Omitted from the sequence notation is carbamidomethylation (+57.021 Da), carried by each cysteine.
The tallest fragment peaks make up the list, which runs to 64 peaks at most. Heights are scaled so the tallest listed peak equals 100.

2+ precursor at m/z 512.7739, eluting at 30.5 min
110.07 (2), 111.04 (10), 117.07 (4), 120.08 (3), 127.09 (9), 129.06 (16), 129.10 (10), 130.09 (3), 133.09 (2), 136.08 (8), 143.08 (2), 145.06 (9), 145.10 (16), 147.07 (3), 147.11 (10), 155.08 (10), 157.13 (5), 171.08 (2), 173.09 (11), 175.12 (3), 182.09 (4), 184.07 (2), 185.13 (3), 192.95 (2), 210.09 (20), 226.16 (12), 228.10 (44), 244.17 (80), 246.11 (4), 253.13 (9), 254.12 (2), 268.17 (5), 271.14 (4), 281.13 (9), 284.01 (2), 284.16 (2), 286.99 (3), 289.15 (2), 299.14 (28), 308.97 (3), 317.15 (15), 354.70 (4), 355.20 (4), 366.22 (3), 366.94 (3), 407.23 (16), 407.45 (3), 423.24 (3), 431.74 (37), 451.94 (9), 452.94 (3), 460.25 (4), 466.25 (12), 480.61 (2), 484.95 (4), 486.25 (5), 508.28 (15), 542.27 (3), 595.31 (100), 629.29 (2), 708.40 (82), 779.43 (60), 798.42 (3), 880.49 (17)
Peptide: GSTAISTYPK
Estimated probability: 0.99
Close rivals: none found
Modified residues: none | Molecular formula: C45H73N11O16 | Monoisotopic mass: 1023.5237 Da | Precursor mass error: +9.3 ppm | Precursor neutral mass: 1023.533 Da | Order not shown by the fragments: G1-S2
Peak identities: 117.07 a2+ | 129.10 y1-H2O+ | 130.09 y1-NH3+ | 136.08 immonium Y | 145.06 b2+ | 145.10 int(TA-CO) | 147.11 y1+ | 155.08 int(TA-H2O) | 157.13 int(AI-CO) | 173.09 int(TA) | 185.13 int(AI) | 226.16 y2-H2O+ | 228.10 b3-H2O+ | 244.17 y2+ | 246.11 b3+ | 289.15 y5-H2O++ | 299.14 b4-H2O+ | 317.15 b4+ | 354.70 y6++ | 407.23 y3+ | 431.74 y8-H2O++ | 508.28 y4+ | 595.31 y5+ | 708.40 y6+ | 779.43 y7+ | 880.49 y8+

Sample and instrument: The sample analysed here came from Homo sapiens. Spectra were acquired by HCD fragmentation.